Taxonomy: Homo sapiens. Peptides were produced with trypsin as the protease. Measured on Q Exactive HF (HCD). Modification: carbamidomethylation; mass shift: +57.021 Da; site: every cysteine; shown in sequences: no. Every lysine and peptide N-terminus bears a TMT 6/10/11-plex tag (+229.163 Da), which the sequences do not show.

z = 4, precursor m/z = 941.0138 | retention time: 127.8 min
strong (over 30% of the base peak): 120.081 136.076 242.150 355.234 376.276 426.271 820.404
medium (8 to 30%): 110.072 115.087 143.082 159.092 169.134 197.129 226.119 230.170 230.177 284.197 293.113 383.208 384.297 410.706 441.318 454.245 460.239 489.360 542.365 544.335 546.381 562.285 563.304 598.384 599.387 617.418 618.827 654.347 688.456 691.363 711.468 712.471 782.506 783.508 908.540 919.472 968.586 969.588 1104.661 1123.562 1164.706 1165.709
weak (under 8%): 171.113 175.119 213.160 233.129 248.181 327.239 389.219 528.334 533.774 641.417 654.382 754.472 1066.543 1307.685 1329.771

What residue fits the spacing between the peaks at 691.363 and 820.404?
The observed gap, 129.041, agrees with the residue mass of glutamate (E), 129.043.

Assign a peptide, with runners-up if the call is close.
DAFQEVFGLAVVVGEAGQSNIAPQPVGYAAGLK (prob. 99%)

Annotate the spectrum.
mz,ion
242.150,int(GLA)
355.234,int(VVVG)
376.276,y(1)
136.076,imm Y
820.404,b(5)
120.081,imm F
230.170,tag ion
1123.562,b(8)
919.472,b(6)
1104.661,y(9)
546.381,y(3)
908.540,y(7)
617.418,y(4)
688.456,y(5)
489.360,y(2)
284.197,int(LAV)
691.363,b(4)
563.304,b(3)
1066.543,b(7)
1307.685,b(10)
1329.771,y(11)
389.219,int(FGLA)

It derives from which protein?
Protein PRRC1 (PRRC1, Q96M27), residues 275 to 307.

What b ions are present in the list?
b3, b4, b5, b6, b7, b8 and b10.

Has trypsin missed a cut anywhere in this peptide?
The peptide contains none.